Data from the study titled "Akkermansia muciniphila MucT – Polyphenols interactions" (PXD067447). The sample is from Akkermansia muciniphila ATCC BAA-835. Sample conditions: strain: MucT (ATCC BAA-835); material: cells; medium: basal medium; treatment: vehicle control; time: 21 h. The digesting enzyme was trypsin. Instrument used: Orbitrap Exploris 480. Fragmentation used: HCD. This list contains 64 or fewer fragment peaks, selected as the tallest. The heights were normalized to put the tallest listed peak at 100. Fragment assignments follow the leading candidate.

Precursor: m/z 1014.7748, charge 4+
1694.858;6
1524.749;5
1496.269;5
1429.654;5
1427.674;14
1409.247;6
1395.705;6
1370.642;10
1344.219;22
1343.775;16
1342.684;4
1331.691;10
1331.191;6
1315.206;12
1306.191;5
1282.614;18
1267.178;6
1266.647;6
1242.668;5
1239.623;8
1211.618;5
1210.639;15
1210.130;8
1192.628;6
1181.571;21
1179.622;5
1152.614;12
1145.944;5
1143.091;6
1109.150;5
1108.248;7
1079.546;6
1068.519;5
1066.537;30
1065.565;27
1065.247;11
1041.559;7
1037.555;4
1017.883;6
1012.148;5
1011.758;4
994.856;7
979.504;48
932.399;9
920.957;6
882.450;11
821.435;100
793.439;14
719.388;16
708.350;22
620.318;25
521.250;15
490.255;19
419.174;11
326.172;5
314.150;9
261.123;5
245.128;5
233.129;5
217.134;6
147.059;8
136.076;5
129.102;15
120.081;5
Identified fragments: {"120.081": "immonium F", "136.076": "immonium Y", "217.134": "int(PF-CO)", "233.129": "int(PY-CO)", "245.128": "int(PF)", "261.123": "int(PY)", "326.172": "int(PLD)", "419.174": "int(PFC[Propionamide])", "490.255": "y8++", "521.250": "y4+", "620.318": "y5+", "708.350": "b6+", "719.388": "y6+", "793.439": "a7+", "821.435": "b7+", "882.450": "y7+", "979.504": "y8+", "1065.565": "b9+", "1066.537": "y9+", "1152.614": "y21++", "1181.571": "y10+", "1210.130": "b22++", "1210.639": "b22++ M+1", "1211.618": "a10+", "1239.623": "b10+", "1266.647": "b23++", "1282.614": "y11+", "1306.191": "y24-H2O++", "1315.206": "y24++", "1331.191": "b24++", "1331.691": "b24++ M+1", "1370.642": "b11+", "1395.705": "y12+", "1409.247": "y26++", "1427.674": "b12+", "1496.269": "y27++", "1524.749": "y13+", "1694.858": "y15+"}
Best match: GRTMYVIPFC[Propionamide]MGPLDSPLAKIGIEITDSPYVVTNMR
Assignment confidence: probable
Theoretical neutral mass: 4055.0393 Da
Bond coverage: 19 of 35
Species: Akkermansia muciniphila
Residues whose order the peaks leave open: G1-V6, P8-F9, P13-D15, S16-I21, T33-R36